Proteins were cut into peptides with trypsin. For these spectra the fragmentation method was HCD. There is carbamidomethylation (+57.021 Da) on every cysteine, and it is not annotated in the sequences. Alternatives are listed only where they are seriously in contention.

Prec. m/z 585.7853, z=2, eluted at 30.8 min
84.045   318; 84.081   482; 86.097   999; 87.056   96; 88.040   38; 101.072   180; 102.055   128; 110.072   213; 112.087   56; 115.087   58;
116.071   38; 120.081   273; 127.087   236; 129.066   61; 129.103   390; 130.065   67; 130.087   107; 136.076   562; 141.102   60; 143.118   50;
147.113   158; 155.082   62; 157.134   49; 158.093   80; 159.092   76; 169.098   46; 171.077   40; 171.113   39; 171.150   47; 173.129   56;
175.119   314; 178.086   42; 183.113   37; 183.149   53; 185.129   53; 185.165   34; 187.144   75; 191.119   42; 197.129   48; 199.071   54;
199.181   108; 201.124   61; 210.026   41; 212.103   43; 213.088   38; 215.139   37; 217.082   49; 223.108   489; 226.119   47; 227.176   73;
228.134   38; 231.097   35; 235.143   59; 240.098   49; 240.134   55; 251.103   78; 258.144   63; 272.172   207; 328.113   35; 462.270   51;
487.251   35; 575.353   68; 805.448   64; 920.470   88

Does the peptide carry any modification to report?
The answer is no.

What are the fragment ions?
  175.119 y_1
  462.270 y_4
  575.353 y_5
  805.448 y_7
  920.470 y_8
  251.103 b_2
  158.093 y_1-NH3
  223.108 a_2
  84.045 imm E-H2O
  86.097 imm L/I
  88.040 imm D
  102.055 imm E
  112.087 imm R-NH3
  136.076 imm Y

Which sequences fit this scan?
SYDTEISSLR
Est. probability: 0.99

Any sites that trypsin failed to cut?
Count: 0.

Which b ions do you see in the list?
b2.